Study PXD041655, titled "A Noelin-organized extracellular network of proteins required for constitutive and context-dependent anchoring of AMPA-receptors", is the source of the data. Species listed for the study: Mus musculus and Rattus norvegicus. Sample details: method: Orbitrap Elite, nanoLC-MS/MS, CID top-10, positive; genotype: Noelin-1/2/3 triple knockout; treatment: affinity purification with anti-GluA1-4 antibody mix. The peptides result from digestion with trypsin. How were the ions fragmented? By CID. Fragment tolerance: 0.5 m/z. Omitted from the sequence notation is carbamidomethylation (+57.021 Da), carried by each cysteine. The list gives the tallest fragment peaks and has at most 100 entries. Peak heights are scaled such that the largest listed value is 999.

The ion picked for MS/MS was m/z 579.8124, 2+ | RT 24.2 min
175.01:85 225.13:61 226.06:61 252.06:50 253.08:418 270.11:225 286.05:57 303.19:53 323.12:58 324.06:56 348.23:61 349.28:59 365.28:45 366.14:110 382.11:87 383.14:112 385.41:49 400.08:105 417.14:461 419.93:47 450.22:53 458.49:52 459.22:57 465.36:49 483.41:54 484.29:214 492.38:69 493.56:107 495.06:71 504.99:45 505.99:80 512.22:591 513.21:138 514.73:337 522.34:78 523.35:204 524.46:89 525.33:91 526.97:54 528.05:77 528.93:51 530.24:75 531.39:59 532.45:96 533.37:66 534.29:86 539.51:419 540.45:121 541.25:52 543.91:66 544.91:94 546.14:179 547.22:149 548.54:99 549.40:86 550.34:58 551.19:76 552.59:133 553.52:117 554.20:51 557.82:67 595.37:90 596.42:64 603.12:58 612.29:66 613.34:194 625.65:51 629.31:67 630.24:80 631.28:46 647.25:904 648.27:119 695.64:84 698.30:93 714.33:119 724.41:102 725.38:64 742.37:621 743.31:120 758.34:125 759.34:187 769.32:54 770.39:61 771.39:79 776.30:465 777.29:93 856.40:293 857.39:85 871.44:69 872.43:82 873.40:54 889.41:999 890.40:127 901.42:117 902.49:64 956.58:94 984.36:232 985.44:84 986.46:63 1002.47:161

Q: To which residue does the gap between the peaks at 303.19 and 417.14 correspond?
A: Gap of 113.95 observed, consistent with residue mass 114.04 for asparagine (N).

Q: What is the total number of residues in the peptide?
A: 9 residues long.

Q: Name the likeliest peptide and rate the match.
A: LRLETENQR, high

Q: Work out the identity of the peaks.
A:
m/z 889.41: y7
m/z 647.25: y5
m/z 742.37: b6
m/z 512.22: b4
m/z 776.30: y6
m/z 417.14: y3
m/z 253.08: b2-NH3
m/z 856.40: b7
m/z 984.36: b8
m/z 270.11: b2
m/z 523.35: y8^2
m/z 613.34: b5
m/z 546.14: y4
m/z 513.21: b4 iso1
m/z 890.40: y7 iso1
m/z 758.34: y6-H2O
m/z 743.31: b6 iso1
m/z 648.27: y5 iso1
m/z 714.33: a6
m/z 383.14: b3
m/z 366.14: b3-NH3
m/z 724.41: b6-H2O
m/z 777.29: y6 iso1
m/z 595.37: b5-H2O
m/z 175.01: y1
m/z 857.39: b7 iso1
m/z 985.44: b8 iso1
m/z 630.24: y5-NH3
m/z 871.44: y7-H2O
m/z 629.31: y5-H2O
m/z 286.05: y2-NH3
m/z 303.19: y2
m/z 252.06: b2-H2O
m/z 365.28: b3-H2O

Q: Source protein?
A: Adenylate cyclase type 8 (Adcy8, P97490, Mus musculus), residues 359 to 367; the same sequence is also encoded elsewhere (other genes: 1).

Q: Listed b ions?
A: b2, b3, b4, b5, b6, b7 and b8.

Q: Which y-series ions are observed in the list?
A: y1, y2, y3, y4, y5, y6, y7 and y8.

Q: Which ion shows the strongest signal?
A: m/z: 889.41 | Ion: y7 | Description: the last 7 residues (LETENQR), charge 1+